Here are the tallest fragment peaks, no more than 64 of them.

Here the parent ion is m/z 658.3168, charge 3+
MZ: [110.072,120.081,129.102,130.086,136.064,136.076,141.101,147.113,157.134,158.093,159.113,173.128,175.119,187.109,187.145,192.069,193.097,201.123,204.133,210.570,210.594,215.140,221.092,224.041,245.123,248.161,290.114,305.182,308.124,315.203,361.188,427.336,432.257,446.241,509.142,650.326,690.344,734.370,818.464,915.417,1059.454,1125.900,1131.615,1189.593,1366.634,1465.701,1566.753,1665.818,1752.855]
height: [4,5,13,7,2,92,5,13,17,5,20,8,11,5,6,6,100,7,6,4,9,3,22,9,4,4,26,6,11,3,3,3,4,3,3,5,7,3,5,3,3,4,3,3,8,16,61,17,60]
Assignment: GYSVTVNYRQDEEAVSR
Confidence: 99%
PTMs: none
Theoretical neutral mass: 1971.9286 Da
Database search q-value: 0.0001
Species: Bacillus subtilis
Neutral mass: 1971.929 Da
Matched peaks: 175.119 = y1, 432.257 = y4, 690.344 = y6, 1366.634 = y11, 1465.701 = y12, 1566.753 = y13, 1665.818 = y14, 1752.855 = y15, 221.092 = b2, 308.124 = b3, 158.093 = y1-NH3, 245.123 = y2-NH3, 915.417 = y8-H2O, 290.114 = b3-H2O, 193.097 = a2, 159.113 = SV-CO internal, 173.128 = VT-CO internal, 187.109 = SV internal, 201.123 = VT internal, 136.076 = imm. Y

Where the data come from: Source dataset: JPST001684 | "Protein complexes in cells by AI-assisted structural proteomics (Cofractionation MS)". Biological source: Bacillus subtilis subsp. subtilis str. 168. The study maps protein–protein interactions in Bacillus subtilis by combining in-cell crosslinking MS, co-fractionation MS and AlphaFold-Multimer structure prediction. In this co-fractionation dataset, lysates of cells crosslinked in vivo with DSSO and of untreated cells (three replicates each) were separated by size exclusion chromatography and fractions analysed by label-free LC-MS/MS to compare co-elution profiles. The sample: strain: 168. Protein cleavage by trypsin. Run on Q Exactive.